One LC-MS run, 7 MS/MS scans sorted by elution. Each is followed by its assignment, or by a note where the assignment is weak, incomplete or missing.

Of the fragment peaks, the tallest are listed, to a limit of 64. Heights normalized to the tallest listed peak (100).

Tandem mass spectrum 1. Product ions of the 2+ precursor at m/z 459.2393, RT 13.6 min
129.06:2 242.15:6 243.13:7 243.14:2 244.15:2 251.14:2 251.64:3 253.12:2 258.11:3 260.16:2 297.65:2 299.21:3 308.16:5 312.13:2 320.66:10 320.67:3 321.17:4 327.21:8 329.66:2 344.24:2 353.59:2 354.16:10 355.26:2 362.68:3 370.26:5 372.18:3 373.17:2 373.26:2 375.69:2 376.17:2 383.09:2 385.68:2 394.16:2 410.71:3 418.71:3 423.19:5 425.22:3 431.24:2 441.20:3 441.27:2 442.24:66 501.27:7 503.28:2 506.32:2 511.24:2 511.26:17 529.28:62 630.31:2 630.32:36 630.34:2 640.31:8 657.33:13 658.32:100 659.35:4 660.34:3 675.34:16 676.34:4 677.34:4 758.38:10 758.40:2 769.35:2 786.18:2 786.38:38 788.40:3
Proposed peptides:
#1 RGLDSEQL (90%)
Error: +2.9 ppm
Matched intensity: 72%
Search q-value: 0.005
Matched peaks:
mz,ion
242.15,y2-H2O
243.13,y2-NH3
258.11,int. EQ
260.16,y2
299.21,a3
320.66,b6-H2O²⁺
327.21,b3
329.66,b6²⁺
372.18,y3-NH3
373.17,int. GLDS
425.22,b4-NH3
442.24,b4
511.26,b5-H2O
529.28,b5
630.32,a6
640.31,b6-H2O
658.32,b6
758.38,a7
769.35,b7-NH3
786.38,b7

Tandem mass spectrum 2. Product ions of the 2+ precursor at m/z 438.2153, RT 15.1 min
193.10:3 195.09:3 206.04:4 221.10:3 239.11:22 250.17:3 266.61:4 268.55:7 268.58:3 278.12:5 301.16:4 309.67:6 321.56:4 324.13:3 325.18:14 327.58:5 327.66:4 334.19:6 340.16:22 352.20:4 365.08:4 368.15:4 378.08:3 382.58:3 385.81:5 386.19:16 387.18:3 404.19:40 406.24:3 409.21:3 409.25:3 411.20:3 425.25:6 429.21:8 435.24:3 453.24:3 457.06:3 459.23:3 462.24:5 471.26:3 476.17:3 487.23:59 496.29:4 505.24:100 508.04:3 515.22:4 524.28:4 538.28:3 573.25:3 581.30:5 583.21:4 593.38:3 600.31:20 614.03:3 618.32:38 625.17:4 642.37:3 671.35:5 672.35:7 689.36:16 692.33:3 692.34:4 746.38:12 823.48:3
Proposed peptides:
#1 EGAITHTF (95%)
Error: -2.8 ppm
Matched intensity: 65%
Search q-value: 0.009
Matched peaks:
mz,ion
239.11,int. TH
309.67,y5²⁺
334.19,int. ITH-H2O
340.16,int. THT
352.20,int. ITH
386.19,y3-H2O
404.19,y3
487.23,y4-H2O
505.24,y4
600.31,y5-H2O
618.32,y5
671.35,y6-H2O
689.36,y6
692.34,b7-H2O
746.38,y7

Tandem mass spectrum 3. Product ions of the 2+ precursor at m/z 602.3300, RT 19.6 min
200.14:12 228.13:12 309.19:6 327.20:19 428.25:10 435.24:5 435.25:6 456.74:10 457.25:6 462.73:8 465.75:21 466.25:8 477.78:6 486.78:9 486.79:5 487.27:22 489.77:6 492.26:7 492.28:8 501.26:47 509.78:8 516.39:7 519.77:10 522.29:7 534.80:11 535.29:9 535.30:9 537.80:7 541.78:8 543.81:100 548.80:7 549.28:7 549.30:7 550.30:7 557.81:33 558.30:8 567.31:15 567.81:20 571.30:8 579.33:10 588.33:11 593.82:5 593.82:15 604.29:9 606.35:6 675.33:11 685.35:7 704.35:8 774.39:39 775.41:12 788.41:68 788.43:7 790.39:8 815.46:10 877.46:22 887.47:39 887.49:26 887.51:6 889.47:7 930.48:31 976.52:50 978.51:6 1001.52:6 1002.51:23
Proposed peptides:
#1 NLVTRCKDALA (95%)
Error: +1.1 ppm
Matched intensity: 33%
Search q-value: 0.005
Matched peaks:
mz,ion
200.14,a2
228.13,b2
309.19,b3-H2O
327.20,b3
428.25,b4
456.74,b8-H2O²⁺
465.75,b8²⁺
492.26,b9-H2O²⁺
501.26,b9²⁺
548.80,b10-H2O²⁺
549.30,b10-NH3²⁺
557.81,b10²⁺
593.82,prec-NH3²⁺
815.46,b7
877.46,y8
930.48,b8
976.52,y9
1001.52,b9

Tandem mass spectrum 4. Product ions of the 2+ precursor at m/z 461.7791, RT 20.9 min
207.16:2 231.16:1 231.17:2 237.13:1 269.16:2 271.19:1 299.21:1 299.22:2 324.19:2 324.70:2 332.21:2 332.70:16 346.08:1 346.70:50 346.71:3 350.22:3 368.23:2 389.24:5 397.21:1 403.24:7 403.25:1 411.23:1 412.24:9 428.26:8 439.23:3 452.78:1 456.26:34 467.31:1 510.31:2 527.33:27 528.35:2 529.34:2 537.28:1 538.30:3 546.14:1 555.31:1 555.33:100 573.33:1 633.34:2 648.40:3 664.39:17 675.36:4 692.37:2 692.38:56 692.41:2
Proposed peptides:
#1 RGIEVHIV (85%)
#2 GRLEVHLV (5%)
Error: +4.4 ppm
Matched intensity: 82%
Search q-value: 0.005
Matched peaks, taking the likeliest candidate:
mz,ion
231.17,y2
269.16,b5-H2O²⁺
299.22,a3
346.70,b6²⁺
350.22,y3-H2O
368.23,y3
403.24,b7²⁺
428.26,a4
439.23,b4-NH3
452.78,prec-H2O²⁺
456.26,b4
527.33,a5
538.30,b5-NH3
555.33,b5
664.39,a6
675.36,b6-NH3
692.38,b6

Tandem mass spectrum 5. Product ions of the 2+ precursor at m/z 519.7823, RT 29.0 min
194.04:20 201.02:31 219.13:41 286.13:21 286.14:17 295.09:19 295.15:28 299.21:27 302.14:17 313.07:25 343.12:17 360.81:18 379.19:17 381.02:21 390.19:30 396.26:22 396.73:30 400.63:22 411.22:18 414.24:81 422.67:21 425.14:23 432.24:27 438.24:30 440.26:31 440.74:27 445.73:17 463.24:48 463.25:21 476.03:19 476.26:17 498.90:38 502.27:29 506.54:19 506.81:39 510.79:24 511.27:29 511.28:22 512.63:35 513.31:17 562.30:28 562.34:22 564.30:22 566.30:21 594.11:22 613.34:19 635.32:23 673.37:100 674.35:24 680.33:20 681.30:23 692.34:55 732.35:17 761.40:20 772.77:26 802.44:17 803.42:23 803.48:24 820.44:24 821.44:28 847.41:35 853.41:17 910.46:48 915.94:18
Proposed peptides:
#1 KGIDMKFSI (25%)
#2 KGMLTAAFSL (5%)
Matched peaks, taking the likeliest candidate:
mz,ion
219.13,y2
286.14,int. GID
299.21,b3
414.24,b4
445.73,b8-NH3²⁺
510.79,prec-H2O²⁺
511.27,prec-NH3²⁺
673.37,b6
802.44,b7-H2O
803.42,b7-NH3
820.44,b7
910.46,y8

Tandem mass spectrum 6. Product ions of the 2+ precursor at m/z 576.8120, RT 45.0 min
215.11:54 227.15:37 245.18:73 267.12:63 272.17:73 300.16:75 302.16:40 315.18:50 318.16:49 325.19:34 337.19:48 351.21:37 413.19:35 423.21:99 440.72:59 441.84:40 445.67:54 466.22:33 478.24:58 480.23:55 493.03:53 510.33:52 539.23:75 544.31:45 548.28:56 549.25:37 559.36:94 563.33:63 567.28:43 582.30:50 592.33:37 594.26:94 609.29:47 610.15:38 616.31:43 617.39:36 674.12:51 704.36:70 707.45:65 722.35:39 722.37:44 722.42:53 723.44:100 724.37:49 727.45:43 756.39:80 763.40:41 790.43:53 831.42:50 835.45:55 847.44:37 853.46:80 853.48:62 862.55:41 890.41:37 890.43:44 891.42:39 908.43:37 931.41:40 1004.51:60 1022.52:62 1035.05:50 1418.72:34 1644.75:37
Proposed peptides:
#1 EGLMYKWLL (85%)
Error: +3.9 ppm
Matched intensity: 24%
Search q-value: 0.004
Matched peaks:
mz,ion
245.18,y2
300.16,b3
302.16,int. GLM
413.19,b4-H2O
478.24,int. YKW
559.36,y4
594.26,b5
609.29,int. MYKW
722.35,b6
722.42,y5
853.46,y6
890.43,b7-H2O
891.42,b7-NH3
908.43,b7

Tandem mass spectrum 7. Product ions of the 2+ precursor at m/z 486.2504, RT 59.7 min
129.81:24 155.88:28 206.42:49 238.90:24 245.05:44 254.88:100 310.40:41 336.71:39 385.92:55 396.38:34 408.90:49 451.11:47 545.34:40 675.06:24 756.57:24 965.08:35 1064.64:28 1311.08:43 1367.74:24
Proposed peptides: no confident match

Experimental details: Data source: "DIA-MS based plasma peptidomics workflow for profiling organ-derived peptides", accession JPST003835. The sample originates from Mus musculus. The study builds a DIA-MS peptidomics workflow for mouse plasma, using organ-derived peptides to make empirical spectral libraries. Peptide extracts from plasma and eleven organs were acquired by DDA and DIA, used to build libraries, and then applied to plasma DIA data. Endogenous peptide extraction from mouse plasma (6 µL equivalent) and organs (400 µg equivalent); timsTOF HT LC-MS with DDA and DIA acquisition; some liver DDA runs compare precursor charge ranges 1-5 and 2-5. Sample details: material: plasma; extract: endogenous peptide extract. The peptides were measured without protease digestion. The experiment used timsTOF HT as its mass spectrometer.